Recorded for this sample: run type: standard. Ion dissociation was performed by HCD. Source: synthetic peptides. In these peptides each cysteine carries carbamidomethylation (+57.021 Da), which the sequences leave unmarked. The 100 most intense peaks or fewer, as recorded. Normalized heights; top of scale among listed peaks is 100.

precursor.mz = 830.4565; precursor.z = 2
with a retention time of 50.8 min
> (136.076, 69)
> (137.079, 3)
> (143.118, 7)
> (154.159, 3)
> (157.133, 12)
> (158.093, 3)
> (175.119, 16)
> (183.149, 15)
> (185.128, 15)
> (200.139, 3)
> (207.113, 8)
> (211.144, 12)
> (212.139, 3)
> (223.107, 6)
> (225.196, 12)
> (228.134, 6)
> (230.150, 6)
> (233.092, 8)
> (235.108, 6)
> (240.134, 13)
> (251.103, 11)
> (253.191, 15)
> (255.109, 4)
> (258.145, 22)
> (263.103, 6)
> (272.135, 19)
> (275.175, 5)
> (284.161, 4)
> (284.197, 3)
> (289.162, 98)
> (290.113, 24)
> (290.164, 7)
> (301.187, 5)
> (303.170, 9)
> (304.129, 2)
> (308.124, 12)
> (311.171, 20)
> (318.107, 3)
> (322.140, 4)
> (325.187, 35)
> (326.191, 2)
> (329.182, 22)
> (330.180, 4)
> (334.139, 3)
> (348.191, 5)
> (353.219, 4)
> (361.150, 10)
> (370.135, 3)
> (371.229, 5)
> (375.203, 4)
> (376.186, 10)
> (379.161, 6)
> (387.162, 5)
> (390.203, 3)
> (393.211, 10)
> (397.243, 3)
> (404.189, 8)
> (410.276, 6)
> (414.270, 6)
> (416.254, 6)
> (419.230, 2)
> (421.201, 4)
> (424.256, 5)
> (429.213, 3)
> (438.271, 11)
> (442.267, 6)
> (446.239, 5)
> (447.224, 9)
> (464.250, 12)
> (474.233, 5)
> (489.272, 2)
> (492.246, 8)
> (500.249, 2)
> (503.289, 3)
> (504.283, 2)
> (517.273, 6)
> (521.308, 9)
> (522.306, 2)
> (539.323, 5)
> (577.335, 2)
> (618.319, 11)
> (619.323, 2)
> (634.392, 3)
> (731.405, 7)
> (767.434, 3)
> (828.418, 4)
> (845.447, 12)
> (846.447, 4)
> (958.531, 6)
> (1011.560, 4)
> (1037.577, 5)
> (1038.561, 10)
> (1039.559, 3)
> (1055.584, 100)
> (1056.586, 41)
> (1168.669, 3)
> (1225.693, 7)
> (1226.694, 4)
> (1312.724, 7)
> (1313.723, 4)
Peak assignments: 175.12: y1 +R, 289.16: y2 +N, 404.19: y3 +D, 517.27: y4 +L, 618.32: y5 +T, 731.41: y6 +L, 845.45: y7 +N, 958.53: y8 +L, 1055.58: y9 +P, 1168.67: y10 +I, 1225.69: y11 +G, 1312.72: y12 +S, 185.13: b2 +LA, 348.19: b3 +Y, 492.25: b5 +SG, 158.09: y1-NH3, 272.14: y2-NH3, 387.16: y3-NH3, 500.25: y4-NH3, 828.42: y7-NH3, 1037.58: y9-H2O, 1038.56: y9-NH3, 330.18: b3-H2O, 474.23: b5-H2O, 157.13: a2, 464.25: a5, 183.15: IP-CO internal, 200.14: LN-CO internal, 207.11: AY-CO internal, 211.14: IP internal, 223.11: YS-CO internal, 228.13: LN internal, 233.09: YS-H2O internal, 235.11: AY internal, 240.13: SGI-H2O internal, 251.10: YS internal, 258.15: SGI internal, 290.11: YSG-H2O internal, 304.13: AYS-H2O internal, 308.12: YSG internal, 311.17: NLT-H2O internal, 322.14: AYS internal, 325.19: PLN internal, 329.18: NLT internal, 379.16: AYSG internal, 438.27: IPLN internal, 442.27: LNLT internal, 539.32: PLNLT internal, 136.08: immonium Y, 137.08: immonium Y iso1, 290.16: y2 iso1, 326.19: PLN internal iso1, 619.32: y5 iso1, 846.45: y7 iso1, 1039.56: y9-NH3 iso1, 1056.59: y9 iso1, 1226.69: y11 iso1, 1313.72: y12 iso1
Peptide: LAYSGIPLNLTLDNR - almost certain, 99%
Modified residues: none
Theoretical neutral mass: 1658.8992 Da
Explained intensity: 79%
Bonds covered: 13 of 14
Measured neutral mass: 1658.898 Da
Order taken from the database: L1-A2